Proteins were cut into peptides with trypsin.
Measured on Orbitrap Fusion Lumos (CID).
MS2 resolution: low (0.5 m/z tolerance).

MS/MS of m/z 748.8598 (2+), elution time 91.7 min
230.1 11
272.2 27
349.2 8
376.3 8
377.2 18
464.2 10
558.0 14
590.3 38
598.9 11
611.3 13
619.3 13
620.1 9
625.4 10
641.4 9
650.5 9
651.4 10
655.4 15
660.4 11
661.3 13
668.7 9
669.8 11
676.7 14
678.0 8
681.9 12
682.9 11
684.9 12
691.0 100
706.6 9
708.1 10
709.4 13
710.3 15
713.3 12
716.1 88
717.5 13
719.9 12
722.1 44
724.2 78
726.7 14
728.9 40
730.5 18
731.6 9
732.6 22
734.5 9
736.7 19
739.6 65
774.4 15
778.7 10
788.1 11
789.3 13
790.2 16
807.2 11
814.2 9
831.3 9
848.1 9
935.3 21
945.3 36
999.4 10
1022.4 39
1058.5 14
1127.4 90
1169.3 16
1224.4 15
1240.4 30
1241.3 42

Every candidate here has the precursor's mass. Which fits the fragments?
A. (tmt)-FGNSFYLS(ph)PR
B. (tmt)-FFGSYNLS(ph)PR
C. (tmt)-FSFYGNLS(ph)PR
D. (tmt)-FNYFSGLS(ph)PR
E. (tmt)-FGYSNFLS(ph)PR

Option C, (tmt)-FSFYGNLS(ph)PR.

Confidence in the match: 0.99
Peak identities: 272.2: y2, 377.2: b1, 464.2: b2, 611.3: b3, 774.4: b4, 831.3: b5, 945.3: b6, 1058.5: b7, 625.4: y6-H3PO4, 935.3: y8-H3PO4, 1022.4: y9-H3PO4, 1127.4: b8-H3PO4, 349.2: a1, 739.6: precursor-H2O++